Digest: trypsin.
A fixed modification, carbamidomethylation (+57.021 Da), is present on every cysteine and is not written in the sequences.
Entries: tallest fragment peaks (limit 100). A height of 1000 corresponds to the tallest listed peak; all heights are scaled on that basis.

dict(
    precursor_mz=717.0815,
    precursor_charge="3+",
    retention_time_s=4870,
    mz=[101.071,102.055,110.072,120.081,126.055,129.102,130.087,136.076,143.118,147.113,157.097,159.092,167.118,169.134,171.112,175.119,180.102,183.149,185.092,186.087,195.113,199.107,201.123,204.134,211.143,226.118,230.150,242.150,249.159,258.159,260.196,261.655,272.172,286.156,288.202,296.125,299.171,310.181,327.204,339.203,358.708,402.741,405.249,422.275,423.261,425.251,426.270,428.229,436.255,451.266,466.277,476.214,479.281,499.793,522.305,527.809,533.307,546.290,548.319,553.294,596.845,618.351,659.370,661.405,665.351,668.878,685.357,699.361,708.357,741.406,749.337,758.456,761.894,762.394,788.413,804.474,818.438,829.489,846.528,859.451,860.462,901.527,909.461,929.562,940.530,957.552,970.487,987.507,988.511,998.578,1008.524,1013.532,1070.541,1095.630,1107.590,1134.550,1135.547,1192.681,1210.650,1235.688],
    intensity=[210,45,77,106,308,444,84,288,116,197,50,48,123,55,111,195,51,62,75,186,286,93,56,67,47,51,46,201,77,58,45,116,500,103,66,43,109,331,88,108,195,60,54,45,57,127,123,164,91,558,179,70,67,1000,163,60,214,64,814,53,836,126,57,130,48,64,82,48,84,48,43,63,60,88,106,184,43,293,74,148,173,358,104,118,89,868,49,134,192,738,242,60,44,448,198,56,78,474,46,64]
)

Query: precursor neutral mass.
Neutral mass: 2148.223 Da; formula: (m/z − 1.00728) × 3.

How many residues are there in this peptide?
It has 20 residues.

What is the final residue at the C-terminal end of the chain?
Arginine (R).

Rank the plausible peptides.
KPQAPPPLQPPPPPLQPPPR
Match confidence: 0.99

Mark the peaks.
- 101.071: imm(Q)
- 167.118: int(PP-CO)
- 175.119: y_1
- 183.149: int(PL-CO)
- 195.113: int(PP)
- 211.143: int(PL)
- 226.118: int(PQ)
- 242.150: int(LQ)
- 261.655: b_5 2+
- 272.172: y_2
- 310.181: b_6 2+
- 339.203: int(PLQ)
- 358.708: b_7 2+
- 402.741: y_7 2+
- 405.249: int(PPPL)
- 425.251: b_4
- 436.255: int(PPLQ)
- 451.266: y_8 2+
- 466.277: y_4
- 479.281: b_9 2+
- 499.793: y_9 2+
- 522.305: b_5
- 527.809: b_10 2+
- 533.307: int(PPPLQ)
- 548.319: y_10 2+
- 596.845: y_11 2+
- 804.474: y_7
- 829.489: b_8
- 901.527: y_8
- 929.562: a_9
- 940.530: b_9-NH3
- 957.552: b_9
- 998.578: y_9
- 1095.630: y_10
- 1192.681: y_11

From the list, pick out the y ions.
y1, y2, y4, y7, y8, y9, y10 and y11.

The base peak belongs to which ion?
mz=499.793; ion=y_9 2+; description=the last 9 residues (PPPLQPPPR), charge 2+

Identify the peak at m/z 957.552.
At m/z 957.552: b_9, corresponding to the first 9 residues (KPQAPPPLQ), charge 1+.